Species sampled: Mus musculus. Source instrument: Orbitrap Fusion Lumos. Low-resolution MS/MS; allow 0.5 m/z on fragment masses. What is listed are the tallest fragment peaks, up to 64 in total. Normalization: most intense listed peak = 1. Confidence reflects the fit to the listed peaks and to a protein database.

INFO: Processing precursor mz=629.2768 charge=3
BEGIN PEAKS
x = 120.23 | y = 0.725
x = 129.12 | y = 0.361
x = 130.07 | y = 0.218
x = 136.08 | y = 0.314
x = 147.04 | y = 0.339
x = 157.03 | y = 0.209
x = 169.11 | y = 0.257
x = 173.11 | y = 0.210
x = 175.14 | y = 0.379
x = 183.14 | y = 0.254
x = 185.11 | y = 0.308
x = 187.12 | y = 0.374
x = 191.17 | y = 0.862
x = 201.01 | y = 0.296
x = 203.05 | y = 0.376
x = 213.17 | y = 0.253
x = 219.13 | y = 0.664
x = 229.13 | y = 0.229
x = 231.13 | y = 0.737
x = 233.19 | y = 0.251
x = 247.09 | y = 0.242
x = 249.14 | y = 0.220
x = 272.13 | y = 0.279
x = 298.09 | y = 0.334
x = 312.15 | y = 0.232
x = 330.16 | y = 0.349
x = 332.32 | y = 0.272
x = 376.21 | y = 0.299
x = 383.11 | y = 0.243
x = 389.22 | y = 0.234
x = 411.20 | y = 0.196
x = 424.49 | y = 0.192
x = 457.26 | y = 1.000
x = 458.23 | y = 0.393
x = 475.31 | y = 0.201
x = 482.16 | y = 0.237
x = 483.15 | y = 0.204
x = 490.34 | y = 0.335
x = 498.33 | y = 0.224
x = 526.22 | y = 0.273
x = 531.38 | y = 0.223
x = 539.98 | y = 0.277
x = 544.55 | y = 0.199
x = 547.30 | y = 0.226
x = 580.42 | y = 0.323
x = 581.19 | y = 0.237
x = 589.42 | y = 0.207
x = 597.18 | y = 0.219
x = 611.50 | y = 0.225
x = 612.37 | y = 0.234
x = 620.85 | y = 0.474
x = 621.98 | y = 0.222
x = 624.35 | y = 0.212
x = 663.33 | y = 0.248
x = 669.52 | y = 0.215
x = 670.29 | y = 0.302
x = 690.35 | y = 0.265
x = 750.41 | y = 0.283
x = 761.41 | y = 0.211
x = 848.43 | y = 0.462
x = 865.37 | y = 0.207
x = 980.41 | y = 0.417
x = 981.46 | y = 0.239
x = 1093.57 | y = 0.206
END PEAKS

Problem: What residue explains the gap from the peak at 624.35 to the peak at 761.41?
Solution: The residue matching the gap of 137.06 is histidine (H), residue mass 137.06.

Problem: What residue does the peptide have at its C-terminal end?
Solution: Arginine, R.

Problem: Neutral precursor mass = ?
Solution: By the relation M = (m/z − 1.00728) × 3, M is 1884.809 Da.

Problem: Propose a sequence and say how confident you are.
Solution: AFTEVFLDDSHS(ph)PANR
ID confidence: almost certain

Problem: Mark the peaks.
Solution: 120.23 = imm(F), 157.03 = y1-H2O, 175.14 = y1, 191.17 = a2, 219.13 = b2, 229.13 = y4^2, 272.13 = y2-NH3, 332.32 = y6-H3PO4^2, 457.26 = y4, 458.23 = y4 iso1, 482.16 = y8^2, 526.22 = y5-H3PO4, 539.98 = y9^2, 547.30 = y10-H3PO4^2, 620.85 = y11-H3PO4^2, 624.35 = y5, 663.33 = y6-H3PO4, 750.41 = y7-H3PO4 or b14-H3PO4^2, 761.41 = y6, 848.43 = y7, 865.37 = y8-H3PO4, 1093.57 = y10-H3PO4